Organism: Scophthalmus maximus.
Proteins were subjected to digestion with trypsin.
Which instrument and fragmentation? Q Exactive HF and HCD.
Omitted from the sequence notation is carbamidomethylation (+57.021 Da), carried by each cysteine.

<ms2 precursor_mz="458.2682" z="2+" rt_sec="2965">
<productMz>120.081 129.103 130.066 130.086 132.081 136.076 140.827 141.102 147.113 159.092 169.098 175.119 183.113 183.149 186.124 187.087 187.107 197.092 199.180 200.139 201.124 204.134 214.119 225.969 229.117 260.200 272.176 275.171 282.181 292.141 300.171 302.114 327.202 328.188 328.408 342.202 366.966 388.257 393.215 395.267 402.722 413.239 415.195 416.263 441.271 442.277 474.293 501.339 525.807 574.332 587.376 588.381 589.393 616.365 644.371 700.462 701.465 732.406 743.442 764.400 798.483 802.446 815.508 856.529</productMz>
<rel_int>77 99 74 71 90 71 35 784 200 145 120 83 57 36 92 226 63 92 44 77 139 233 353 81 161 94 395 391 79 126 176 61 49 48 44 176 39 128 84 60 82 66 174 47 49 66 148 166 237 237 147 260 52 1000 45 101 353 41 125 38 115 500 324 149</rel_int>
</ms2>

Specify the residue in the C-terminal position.
Lysine (K)

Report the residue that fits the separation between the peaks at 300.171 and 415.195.
The residue mass of aspartate (D) is 115.027, which matches the gap of 115.024.

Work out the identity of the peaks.
y1-H2O = 129.103 | y1-NH3 = 130.086 | y1 = 147.113 | imm W = 159.092 | y2-H2O = 186.124 | y2-NH3 = 187.107 | y2 = 204.134 | a2 = 272.176 | y3 = 275.171 | b2 = 300.171 | internal-DLI = 342.202 | y4 = 388.257 | y7-NH3++ = 393.215 | internal-DLIA = 413.239 | b3 = 415.195 | y5 = 501.339 | y6 = 616.365 | y7 = 802.446

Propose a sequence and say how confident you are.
{"LWDLIAGK": 0.99}
Further peaks fit a co-eluting peptide: VNIIDVIK (2+), giving b2 = 214.119 | b3 = 327.202 | y4 = 474.293 | y5 = 587.376 | y6 = 700.462